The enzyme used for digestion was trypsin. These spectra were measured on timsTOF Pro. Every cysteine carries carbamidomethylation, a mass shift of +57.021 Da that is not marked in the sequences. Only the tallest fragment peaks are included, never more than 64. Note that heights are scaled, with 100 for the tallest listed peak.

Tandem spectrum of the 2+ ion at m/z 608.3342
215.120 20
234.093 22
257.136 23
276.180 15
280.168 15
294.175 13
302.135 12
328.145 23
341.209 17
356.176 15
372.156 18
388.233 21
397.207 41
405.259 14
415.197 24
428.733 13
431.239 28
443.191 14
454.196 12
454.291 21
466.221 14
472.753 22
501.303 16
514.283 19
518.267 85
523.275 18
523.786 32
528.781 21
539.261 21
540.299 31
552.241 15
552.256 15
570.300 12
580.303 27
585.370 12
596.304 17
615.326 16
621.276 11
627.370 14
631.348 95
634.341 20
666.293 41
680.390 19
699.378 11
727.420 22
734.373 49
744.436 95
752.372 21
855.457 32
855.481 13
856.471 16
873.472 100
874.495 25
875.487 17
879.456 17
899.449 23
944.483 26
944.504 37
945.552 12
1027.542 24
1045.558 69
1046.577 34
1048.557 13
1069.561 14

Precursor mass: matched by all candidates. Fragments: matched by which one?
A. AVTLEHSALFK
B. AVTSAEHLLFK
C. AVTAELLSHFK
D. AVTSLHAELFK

Answer: C
The matched b and y ions number 4 for A, 3 for B, 8 for C and 3 for D.

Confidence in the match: 0.99
Interpreted peaks: 294.18 (y2), 428.73 (y7-17^2), 431.24 (y3), 472.75 (y8^2), 514.28 (y9-18^2), 518.27 (y4), 523.28 (y9^2), 631.35 (y5), 680.39 (b7-18), 727.42 (y6-17), 744.44 (y6), 855.48 (y7-18), 873.47 (y7), 944.50 (y8), 1027.54 (y9-18), 1045.56 (y9), 1069.56 (b10)